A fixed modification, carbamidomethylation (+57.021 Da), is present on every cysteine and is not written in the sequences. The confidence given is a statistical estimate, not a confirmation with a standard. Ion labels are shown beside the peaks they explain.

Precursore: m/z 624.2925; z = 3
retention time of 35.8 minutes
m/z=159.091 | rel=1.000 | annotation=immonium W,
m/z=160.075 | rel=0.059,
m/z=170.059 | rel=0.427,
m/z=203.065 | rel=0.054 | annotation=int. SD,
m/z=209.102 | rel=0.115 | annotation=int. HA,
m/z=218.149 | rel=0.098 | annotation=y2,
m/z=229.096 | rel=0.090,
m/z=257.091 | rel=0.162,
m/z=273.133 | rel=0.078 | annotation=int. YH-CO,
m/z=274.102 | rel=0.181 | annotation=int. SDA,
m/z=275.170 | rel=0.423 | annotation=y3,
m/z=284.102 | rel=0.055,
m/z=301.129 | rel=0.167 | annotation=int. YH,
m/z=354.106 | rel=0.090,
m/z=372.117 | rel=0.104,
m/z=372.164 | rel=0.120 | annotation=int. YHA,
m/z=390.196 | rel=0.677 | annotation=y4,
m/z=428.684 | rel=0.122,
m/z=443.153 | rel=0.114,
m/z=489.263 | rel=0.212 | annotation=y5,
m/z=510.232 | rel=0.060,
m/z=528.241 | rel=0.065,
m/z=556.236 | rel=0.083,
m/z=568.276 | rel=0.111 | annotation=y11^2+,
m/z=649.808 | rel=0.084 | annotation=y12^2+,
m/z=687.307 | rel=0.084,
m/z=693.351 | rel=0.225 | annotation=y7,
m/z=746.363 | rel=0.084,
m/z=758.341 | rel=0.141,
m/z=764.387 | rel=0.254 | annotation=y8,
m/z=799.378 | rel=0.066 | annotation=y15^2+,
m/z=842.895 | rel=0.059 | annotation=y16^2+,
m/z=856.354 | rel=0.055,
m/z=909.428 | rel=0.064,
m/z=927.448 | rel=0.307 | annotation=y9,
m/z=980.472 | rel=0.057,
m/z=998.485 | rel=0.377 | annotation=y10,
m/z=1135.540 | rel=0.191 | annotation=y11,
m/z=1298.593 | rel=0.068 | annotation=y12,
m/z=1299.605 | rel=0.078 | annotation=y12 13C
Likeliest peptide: WSDAIYHAYAGFVN(+0.98)GAK
Confidence: very strong, 99%
Modified residues: deamidation on N14; Molecular formula: C88H119N21O25; Mass error: -6.9 ppm; Intensity explained: 72%; Backbone bonds with an ion: 12 of 16; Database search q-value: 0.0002

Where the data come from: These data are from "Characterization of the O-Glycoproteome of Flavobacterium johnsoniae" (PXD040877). Organism of origin: Flavobacterium johnsoniae UW101. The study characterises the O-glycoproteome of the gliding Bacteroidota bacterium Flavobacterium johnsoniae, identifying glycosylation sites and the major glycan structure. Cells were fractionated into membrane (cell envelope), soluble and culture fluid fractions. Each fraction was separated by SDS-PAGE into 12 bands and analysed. Experimental condition: strain: UW101; material: soluble fraction; extract: SDS-PAGE gel bands, trypsin digest. The digestion used trypsin. The peptides were measured on Orbitrap Fusion Lumos.